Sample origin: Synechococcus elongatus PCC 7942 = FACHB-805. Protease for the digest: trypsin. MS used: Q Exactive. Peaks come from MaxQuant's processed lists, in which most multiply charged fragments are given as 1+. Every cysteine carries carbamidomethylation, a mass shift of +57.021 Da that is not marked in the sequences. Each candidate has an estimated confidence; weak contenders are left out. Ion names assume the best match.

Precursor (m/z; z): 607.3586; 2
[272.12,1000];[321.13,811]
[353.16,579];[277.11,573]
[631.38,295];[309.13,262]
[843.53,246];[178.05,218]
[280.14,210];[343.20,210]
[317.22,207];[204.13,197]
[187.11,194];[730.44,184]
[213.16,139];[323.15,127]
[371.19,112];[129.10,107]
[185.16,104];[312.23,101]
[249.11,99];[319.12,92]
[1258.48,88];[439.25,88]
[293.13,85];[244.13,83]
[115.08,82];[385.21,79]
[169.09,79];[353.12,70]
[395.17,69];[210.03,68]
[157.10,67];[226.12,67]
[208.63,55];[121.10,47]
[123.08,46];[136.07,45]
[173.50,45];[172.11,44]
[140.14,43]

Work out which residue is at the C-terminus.
Lysine, symbol K.

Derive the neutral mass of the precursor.
The calculation (m/z − 1.00728) × 2 returns 1212.703 Da.

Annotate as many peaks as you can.
  204.13 y2
  317.22 y3
  631.38 y7
  730.44 y8
  843.53 y9
  157.10 b2
  272.12 b3
  371.19 b4
  187.11 y2-NH3
  129.10 a2
  244.13 a3
  343.20 a4
  312.23 internal-VLV
  385.21 internal-GDVL

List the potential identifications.
VGDVLVAGSVLGK
Estimated probability: 99%

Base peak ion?
It is b3 at m/z 272.12: the first 3 residues (VGD), charge 1+.

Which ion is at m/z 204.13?
That peak, m/z 204.13, is y2: the last 2 residues (GK), charge 1+.

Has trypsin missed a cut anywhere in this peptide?
No missed sites.